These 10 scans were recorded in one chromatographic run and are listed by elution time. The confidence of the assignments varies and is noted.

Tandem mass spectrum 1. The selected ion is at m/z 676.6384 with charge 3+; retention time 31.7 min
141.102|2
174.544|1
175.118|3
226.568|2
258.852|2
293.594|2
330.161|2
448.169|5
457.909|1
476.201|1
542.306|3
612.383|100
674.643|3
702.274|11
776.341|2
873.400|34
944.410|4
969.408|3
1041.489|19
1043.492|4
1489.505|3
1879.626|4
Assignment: RGN(deam)GSGDGPSTPAPNTEEQR
Confidence: very likely
Alternatives: none
Intensity explained: 33% | From protein: AT13609p (Dmel\CG17005, Q9VLD1)
Assigned peaks:
- 873.400: y7
- 1041.489: y9
- 702.274: b8
- 175.118: y1
- 776.341: y6

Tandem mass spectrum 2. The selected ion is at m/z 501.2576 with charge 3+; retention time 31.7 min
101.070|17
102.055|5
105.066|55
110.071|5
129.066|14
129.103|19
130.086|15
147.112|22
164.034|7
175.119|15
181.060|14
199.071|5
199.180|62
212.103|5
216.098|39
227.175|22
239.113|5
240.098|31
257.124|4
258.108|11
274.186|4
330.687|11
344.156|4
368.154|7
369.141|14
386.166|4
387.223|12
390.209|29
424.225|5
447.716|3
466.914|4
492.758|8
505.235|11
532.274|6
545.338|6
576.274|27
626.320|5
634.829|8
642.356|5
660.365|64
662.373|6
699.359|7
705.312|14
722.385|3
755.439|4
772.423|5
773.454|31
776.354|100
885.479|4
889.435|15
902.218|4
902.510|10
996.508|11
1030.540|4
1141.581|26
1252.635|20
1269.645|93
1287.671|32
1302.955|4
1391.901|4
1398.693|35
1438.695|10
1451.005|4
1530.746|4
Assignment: SQQQEQIN(deam)RLEK
Confidence: near certain
Alternatives: none
Intensity explained: 38%
Assigned peaks:
- 1269.645: y10-NH3
- 660.365: y5
- 216.098: b2
- 773.454: y6
- 1141.581: y9-NH3
- 147.112: y1
- 129.103: y1-H2O
- 101.070: Imm-Q
- 130.086: y1-NH3
- 387.223: y6++
- 330.687: y5++
- 634.829: y10-H2O++
- 699.359: y11-NH3++
- 368.154: int. QQE-H2O
- 545.338: y4
- 199.071: b2-NH3
- 102.055: Imm-E
- 642.356: y5-H2O
- 1030.540: y8
- 344.156: b3
- 755.439: y6-H2O
- 386.166: int. QQE

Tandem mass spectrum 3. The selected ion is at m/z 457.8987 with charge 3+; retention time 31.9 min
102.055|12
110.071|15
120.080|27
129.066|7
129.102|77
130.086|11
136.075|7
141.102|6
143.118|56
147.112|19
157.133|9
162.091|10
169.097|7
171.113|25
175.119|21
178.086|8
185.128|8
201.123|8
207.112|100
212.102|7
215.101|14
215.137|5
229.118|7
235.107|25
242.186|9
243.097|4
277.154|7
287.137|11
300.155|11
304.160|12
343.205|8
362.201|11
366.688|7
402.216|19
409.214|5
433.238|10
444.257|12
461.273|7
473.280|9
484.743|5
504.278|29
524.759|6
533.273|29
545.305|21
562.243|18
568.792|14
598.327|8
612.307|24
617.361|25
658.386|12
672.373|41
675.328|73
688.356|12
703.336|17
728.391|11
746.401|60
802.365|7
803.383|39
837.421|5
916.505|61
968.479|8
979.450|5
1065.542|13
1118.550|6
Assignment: SFAPNQQHTNVK with an M+1 precursor
Confidence: near certain
Alternatives: none
Intensity explained: 31% | From protein: GH01761p (BcDNA:GH01761, Q961W9)
Assigned peaks:
- 207.112: a2
- 129.102: y1-H2O
- 533.273: y9++
- 120.080: Imm-F
- 235.107: b2
- 147.112: y1
- 110.071: Imm-H
- 568.792: y10++
- 1065.542: y9
- 130.086: y1-NH3
- 968.479: y8
- 598.327: y5
- 461.273: y4
- 524.759: y9-NH3++
- 484.743: y8++
- 837.421: y7-NH3

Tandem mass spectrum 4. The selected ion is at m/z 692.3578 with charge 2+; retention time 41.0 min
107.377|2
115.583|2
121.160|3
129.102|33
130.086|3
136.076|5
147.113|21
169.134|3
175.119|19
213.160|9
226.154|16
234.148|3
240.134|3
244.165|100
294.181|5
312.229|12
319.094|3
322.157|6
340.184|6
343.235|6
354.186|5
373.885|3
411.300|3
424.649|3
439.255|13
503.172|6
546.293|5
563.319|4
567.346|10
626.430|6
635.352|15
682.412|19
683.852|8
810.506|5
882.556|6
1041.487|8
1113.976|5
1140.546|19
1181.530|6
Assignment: N(deam)GSNEAKPLEVPK
Confidence: very likely
Alternatives: NGSN(deam)EAKPLEVPK (long shot)
The fragments leave the site open.
Intensity explained: 65%
Assigned peaks under the best match:
- 244.165: y2
- 129.102: y1-H2O
- 147.113: y1
- 1140.546: b11
- 682.412: y6
- 226.154: y2-H2O
- 439.255: int. PLEV
- 567.346: y5-H2O
- 1041.487: b10
- 340.184: int. PLE
- 343.235: y3
- 503.172: b5
- 810.506: y7
- 130.086: y1-NH3

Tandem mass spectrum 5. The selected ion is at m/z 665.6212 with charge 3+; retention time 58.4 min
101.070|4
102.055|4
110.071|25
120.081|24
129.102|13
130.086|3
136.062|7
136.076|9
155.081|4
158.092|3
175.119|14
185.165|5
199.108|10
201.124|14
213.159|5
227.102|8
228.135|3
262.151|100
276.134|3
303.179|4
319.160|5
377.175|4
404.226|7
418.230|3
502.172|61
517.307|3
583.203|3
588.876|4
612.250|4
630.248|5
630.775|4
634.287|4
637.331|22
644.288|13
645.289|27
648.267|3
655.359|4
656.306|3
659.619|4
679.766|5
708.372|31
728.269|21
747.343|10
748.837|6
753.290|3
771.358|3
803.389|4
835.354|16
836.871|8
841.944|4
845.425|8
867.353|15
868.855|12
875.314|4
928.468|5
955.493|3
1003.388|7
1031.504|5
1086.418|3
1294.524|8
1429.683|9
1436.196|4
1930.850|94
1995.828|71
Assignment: C(pyrocam)RSDPEFQM(ox)HAFIDSR
Confidence: likely
Alternatives: none
Assigned peaks:
- 262.151: y2
- 502.172: b4
- 708.372: y6
- 110.071: Imm-H
- 120.081: Imm-F
- 637.331: y5
- 728.269: b6
- 867.353: b14++
- 175.119: y1
- 644.288: precursor-CH4SO+++
- 747.343: y12++
- 199.108: int. PE-CO
- 1429.683: y12-CH4SO
- 845.425: y7
- 227.102: int. PE
- 1294.524: b11-CH4SO
- 1003.388: b8
- 679.766: b11++
- 928.468: y8-CH4SO
- 102.055: Imm-E
- 634.287: y10++
- 377.175: y3
- 101.070: Imm-Q
- 659.619: precursor-H2O+++
- 753.290: b12++
- 158.092: y1-NH3
- 276.134: int. FQ

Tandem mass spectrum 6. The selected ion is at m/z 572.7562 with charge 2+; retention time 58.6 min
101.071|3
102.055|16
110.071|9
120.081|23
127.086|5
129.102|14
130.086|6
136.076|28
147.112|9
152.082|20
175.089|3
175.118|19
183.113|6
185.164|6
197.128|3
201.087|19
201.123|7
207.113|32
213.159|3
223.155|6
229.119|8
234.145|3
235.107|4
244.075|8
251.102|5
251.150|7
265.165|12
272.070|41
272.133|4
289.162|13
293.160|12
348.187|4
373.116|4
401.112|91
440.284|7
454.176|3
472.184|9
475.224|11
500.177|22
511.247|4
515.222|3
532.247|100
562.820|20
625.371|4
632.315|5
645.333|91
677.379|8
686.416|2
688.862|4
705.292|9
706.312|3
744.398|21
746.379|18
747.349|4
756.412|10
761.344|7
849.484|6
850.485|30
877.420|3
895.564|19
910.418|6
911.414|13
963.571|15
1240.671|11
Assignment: C(pyrocam)GAEVLGGENR
Confidence: likely
Alternatives: none
Assigned peaks:
- 532.247: y5
- 401.112: b4
- 645.333: y6
- 272.070: b3
- 500.177: b5
- 744.398: y7
- 201.087: int. AE
- 175.118: y1
- 102.055: Imm-E
- 289.162: y2
- 475.224: y4
- 472.184: a5
- 229.119: int. EV
- 244.075: a3
- 201.123: int. EV-CO
- 185.164: int. VL-CO
- 373.116: a4
- 272.133: y2-NH3
- 515.222: y5-NH3
- 213.159: int. VL

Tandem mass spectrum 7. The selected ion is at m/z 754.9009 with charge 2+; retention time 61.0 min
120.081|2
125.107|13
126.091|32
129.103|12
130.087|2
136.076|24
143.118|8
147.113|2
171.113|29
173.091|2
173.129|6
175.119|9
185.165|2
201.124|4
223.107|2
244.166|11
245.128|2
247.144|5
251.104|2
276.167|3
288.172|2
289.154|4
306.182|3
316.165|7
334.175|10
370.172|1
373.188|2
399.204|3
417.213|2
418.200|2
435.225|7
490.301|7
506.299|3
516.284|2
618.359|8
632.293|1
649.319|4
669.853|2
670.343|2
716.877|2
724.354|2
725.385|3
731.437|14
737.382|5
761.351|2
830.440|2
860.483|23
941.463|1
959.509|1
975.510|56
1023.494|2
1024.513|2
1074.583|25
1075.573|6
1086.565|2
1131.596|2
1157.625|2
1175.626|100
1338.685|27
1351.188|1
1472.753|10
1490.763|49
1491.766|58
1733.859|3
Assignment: (ac)-KYTVDELQTITR
Confidence: very likely
Alternatives: none
Intensity explained: 60% | From protein: Glutamate dehydrogenase (bb8, Q9VCN3)
Assigned peaks:
- 1175.626: y10
- 975.510: y8
- 171.113: b1
- 1338.685: y11
- 1074.583: y9
- 136.076: Imm-Y
- 860.483: y7
- 731.437: y6
- 334.175: b2
- 175.119: y1
- 618.359: y5
- 143.118: a1
- 435.225: b3
- 490.301: y4
- 316.165: b2-H2O
- 173.129: int. TV-CO
- 201.124: int. TV
- 649.319: b5
- 276.167: y2
- 306.182: a2
- 669.853: y11++
- 417.213: b3-H2O
- 1157.625: y10-H2O
- 418.200: b3-NH3
- 516.284: b4-H2O
- 632.293: b5-NH3

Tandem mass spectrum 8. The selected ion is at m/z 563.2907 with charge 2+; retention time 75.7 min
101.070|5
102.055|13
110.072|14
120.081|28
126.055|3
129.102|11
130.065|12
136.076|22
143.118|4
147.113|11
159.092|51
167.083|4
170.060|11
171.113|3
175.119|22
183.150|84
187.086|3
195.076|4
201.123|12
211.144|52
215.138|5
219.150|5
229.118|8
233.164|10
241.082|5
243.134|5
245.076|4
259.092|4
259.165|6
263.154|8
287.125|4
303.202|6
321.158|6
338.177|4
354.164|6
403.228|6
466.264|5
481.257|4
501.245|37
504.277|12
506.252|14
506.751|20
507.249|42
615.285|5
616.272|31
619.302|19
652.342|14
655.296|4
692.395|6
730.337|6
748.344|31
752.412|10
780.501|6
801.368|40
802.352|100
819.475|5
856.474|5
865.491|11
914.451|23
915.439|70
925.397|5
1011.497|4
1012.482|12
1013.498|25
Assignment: LPLWN(deam)YYR
Confidence: near certain
Alternatives: none
Intensity explained: 50% | From protein: Cytosol aminopeptidase (S-Lap4, Q95R35)
Assigned peaks:
- 802.352: y5
- 183.150: a2
- 915.439: y6
- 211.144: b2
- 159.092: Imm-W
- 501.245: y3
- 616.272: y4
- 175.119: y1
- 136.076: Imm-Y
- 506.751: y7++
- 1012.482: y7
- 321.158: y2-NH3
- 338.177: y2

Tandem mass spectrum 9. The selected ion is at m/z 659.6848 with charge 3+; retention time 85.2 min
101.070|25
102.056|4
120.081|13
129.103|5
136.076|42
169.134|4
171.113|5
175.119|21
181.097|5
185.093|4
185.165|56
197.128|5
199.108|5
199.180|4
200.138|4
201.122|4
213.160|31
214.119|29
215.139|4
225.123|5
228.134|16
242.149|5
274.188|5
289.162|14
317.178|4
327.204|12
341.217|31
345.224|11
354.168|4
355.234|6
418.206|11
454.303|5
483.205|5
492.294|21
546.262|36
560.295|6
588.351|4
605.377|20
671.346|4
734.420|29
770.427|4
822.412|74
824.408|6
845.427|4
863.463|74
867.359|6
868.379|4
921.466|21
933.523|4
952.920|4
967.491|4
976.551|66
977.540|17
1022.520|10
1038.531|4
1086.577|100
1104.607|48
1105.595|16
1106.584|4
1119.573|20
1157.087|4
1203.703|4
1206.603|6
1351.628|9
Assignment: VNLMQALSPTVYLQENR with an M+1 precursor
Confidence: near certain
Alternatives: none
Intensity explained: 33%
Assigned peaks:
- 822.412: y6
- 136.076: Imm-Y
- 546.262: y4
- 214.119: b2
- 101.070: Imm-Q
- 921.466: y7
- 175.119: y1
- 1119.573: y9
- 289.162: y2
- 327.204: b3
- 418.206: y3
- 1022.520: y8
- 560.295: y9++
- 1206.603: y10
- 102.056: Imm-E
- 1038.531: b10-NH3
- 770.427: b7

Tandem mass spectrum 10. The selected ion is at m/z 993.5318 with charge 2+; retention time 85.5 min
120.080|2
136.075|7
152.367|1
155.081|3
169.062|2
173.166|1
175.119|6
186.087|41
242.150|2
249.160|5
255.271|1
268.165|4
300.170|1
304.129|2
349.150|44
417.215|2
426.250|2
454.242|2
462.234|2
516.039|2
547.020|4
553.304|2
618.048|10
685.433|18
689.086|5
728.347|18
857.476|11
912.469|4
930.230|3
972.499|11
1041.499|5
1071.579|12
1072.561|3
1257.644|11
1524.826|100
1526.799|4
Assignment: GQYIPGLWVDGN(deam)QVLAVR
Confidence: near certain
Alternatives: none
Intensity explained: 78% | From protein: Pyruvate dehydrogenase E1 component subunit alpha (Pdha2, Q9W4H4)
Assigned peaks:
- 1524.826: y14
- 349.150: b3
- 186.087: b2
- 685.433: y6
- 1071.579: y10
- 972.499: y9
- 1257.644: y11
- 857.476: y8
- 136.075: Imm-Y
- 175.119: y1
- 268.165: int. IPG
- 155.081: int. PG
- 169.062: b2-NH3
- 454.242: int. PGLW
- 462.234: b4
- 300.170: int. LW

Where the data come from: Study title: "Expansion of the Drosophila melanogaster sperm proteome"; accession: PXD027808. The biological material was derived from Drosophila melanogaster. Protease for the digest: trypsin. Spectrometer: Q Exactive.